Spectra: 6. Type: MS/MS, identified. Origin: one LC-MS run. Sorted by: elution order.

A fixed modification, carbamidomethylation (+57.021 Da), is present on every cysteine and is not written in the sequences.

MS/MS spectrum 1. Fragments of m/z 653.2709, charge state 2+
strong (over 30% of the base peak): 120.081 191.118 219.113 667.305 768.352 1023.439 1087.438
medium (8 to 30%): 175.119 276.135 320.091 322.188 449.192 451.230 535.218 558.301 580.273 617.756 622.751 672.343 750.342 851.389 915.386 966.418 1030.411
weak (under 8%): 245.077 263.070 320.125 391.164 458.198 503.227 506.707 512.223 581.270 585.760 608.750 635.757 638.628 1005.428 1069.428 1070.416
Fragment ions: 175.119 is y1; 322.188 is y2; 451.230 is y3; 580.273 is y4; 667.305 is y5; 768.352 is y6; 915.386 is y7; 458.198 is y7²⁺; 1030.411 is y8; 1087.438 is y9; 617.756 is y10²⁺; 219.113 is b2; 276.135 is b3; 391.164 is b4; 750.342 is y6-H2O; 851.389 is y7-CH4SO; 449.192 is y7-H2O²⁺; 966.418 is y8-CH4SO; 506.707 is y8-H2O²⁺; 1023.439 is y9-CH4SO; 1069.428 is y9-H2O; 1070.416 is y9-NH3; 535.218 is y9-H2O²⁺; 585.760 is y10-CH4SO²⁺; 608.750 is y10-H2O²⁺; 191.118 is a2; 263.070 is int(DM(ox)); 320.091 is int(GDM(ox)); 320.125 is int(FGD); 120.081 is Imm-F
Leading candidate: AFGDM(ox)TSEEFR (very strong)
Formula: C55H80N14O21S

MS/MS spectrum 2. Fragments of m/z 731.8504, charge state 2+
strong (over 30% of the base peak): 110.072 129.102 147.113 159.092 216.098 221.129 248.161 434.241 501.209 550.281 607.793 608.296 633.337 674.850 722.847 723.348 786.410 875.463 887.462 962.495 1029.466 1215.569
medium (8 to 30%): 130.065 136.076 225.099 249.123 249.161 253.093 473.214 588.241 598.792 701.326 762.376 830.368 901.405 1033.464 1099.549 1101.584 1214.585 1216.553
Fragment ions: 147.113 is y1; 248.161 is y2; 434.241 is y3; 633.337 is y5; 762.376 is y6; 875.463 is y7; 962.495 is y8; 1099.549 is y9; 550.281 is y9²⁺; 1214.585 is y10; 607.793 is y10²⁺; 249.123 is b2; 501.209 is b4; 588.241 is b5; 701.326 is b6; 830.368 is b7; 901.405 is b8; 1029.466 is b9; 129.102 is y1-H2O; 598.792 is y10-H2O²⁺; 221.129 is a2; 473.214 is a4; 722.847 is prec-H2O²⁺; 225.099 is int(HS); 253.093 is int(DH); 110.072 is Imm-H; 159.092 is Imm-W; 608.296 is y10²⁺+i; 723.348 is prec-H2O²⁺+i
Leading candidate: TFDHSLEAQWTK (very strong)
Formula: C66H95N17O21

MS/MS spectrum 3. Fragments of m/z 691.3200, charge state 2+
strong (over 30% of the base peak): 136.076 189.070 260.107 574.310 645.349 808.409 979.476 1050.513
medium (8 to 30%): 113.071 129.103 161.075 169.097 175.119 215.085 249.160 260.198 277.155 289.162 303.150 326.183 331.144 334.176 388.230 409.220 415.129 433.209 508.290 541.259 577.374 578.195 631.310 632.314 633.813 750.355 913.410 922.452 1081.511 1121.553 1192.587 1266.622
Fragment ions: 175.119 is y1; 289.162 is y2; 388.230 is y3; 574.310 is y4; 645.349 is y5; 808.409 is y6; 922.452 is y7; 979.476 is y8; 1050.513 is y9; 1121.553 is y10; 1192.587 is y11; 136.076 is Imm-Y
Leading candidate: (ac)-M(ox)AAAGNYAWVNR (very strong)
Formula: C60H88N18O18S

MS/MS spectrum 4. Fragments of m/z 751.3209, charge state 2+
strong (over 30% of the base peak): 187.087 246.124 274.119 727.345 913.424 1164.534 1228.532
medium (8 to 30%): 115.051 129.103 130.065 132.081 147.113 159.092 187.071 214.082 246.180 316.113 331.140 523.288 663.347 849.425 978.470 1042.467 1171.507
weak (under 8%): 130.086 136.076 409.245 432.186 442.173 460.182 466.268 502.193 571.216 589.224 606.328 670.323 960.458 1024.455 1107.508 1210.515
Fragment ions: 147.113 is y1; 246.180 is y2; 409.245 is y3; 466.268 is y4; 523.288 is y5; 670.323 is y6; 727.345 is y7; 913.424 is y8; 1042.467 is y9; 1171.507 is y10; 1228.532 is y11; 274.119 is b2; 331.140 is b3; 460.182 is b4; 589.224 is b5; 129.103 is y1-H2O; 130.086 is y1-NH3; 606.328 is y6-CH4SO; 663.347 is y7-CH4SO; 849.425 is y8-CH4SO; 978.470 is y9-CH4SO; 1024.455 is y9-H2O; 1107.508 is y10-CH4SO; 1164.534 is y11-CH4SO; 1210.515 is y11-H2O; 442.173 is b4-H2O; 571.216 is b5-H2O; 246.124 is a2; 432.186 is a4; 115.051 is int(GG); 187.071 is int(GE); 316.113 is int(GEE); 502.193 is int(WGEE); 136.076 is Imm-Y; 159.092 is Imm-W
Leading candidate: SWGEEWGM(ox)GGYVK (very strong)
Formula: C68H92N16O21S

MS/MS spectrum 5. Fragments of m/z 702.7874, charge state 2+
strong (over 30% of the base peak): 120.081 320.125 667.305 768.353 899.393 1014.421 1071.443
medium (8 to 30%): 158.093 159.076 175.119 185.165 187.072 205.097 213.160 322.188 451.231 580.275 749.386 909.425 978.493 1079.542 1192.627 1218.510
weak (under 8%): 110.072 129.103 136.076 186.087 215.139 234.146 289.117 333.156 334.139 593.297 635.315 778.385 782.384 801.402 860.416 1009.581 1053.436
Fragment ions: 175.119 is y1; 322.188 is y2; 451.231 is y3; 580.275 is y4; 667.305 is y5; 768.353 is y6; 899.393 is y7; 1014.421 is y8; 1071.443 is y9; 1218.510 is y10; 187.072 is b2; 334.139 is b3; 158.093 is y1-NH3; 1053.436 is y9-H2O; 159.076 is a2; 205.097 is int(FG); 320.125 is int(FGD); 120.081 is Imm-F
Leading candidate: N(deam)AFGDMTSEEFR (very strong)
Formula: C59H85N15O23S

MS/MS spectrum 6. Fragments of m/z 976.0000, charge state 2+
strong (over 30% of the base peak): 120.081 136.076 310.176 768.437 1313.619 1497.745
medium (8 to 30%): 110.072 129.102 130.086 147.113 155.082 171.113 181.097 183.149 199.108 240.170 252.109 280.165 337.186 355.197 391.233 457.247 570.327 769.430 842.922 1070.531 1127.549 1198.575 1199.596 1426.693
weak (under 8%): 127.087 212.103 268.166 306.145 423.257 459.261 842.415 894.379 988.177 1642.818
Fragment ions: 147.113 is y1; 310.176 is y2; 457.247 is y3; 570.327 is y4; 1070.531 is y8; 1127.549 is y9; 1198.575 is y10; 1313.619 is y11; 1426.693 is y12; 1497.745 is y13; 842.415 is y15²⁺; 155.082 is b2; 268.166 is b3; 355.197 is b4; 129.102 is y1-H2O; 130.086 is y1-NH3; 337.186 is b4-H2O; 127.087 is a2; 240.170 is a3; 171.113 is int(VA); 110.072 is Imm-H; 120.081 is Imm-F; 136.076 is Imm-Y; 842.922 is y15²⁺+i
Leading candidate: GPISVAIDAGHESFLFYK (very strong)
Formula: C92H135N21O26

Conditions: organism=Homo sapiens. Peptides were fragmented with HCD.